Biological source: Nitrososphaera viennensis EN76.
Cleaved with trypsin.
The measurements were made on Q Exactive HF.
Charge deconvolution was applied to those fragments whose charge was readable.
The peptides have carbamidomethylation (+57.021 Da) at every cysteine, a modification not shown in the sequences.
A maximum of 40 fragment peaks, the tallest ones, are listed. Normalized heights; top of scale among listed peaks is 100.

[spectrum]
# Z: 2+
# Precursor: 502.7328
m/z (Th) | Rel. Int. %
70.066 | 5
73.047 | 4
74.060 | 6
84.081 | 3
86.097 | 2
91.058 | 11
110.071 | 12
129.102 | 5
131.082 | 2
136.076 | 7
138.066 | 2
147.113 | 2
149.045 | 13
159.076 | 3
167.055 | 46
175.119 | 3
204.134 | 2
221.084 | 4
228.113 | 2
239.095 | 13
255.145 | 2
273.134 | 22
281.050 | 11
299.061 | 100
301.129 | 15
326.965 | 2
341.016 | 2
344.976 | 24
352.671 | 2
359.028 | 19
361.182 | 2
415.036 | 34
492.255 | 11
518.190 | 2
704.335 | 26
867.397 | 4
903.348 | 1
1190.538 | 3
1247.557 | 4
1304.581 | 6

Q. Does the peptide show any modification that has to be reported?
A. None to report.

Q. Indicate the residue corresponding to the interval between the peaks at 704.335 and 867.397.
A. The step is 163.062; tyrosine (Y) has residue mass 163.063 and matches it.

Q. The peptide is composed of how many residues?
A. It contains 8 residues.

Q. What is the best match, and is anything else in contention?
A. HYPDGYPR (confidence 0.99)

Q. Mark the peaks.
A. 175.12: y1, 492.26: y4, 704.34: y6, 352.67: y6^2, 867.40: y7, 301.13: b2, 255.15: y2-NH3, 273.13: a2, 70.07: P immonium, 110.07: H immonium, 136.08: Y immonium

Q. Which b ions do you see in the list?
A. b2.

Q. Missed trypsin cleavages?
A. Count: 0.

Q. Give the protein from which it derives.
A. Glycosyltransferase 2-like domain-containing protein (NVIE_016690, A0A060HRZ9), residues 160 to 167.

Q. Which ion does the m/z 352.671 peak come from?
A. The m/z 352.671 peak is y6^2, meaning the last 6 residues (PDGYPR), charge 2+.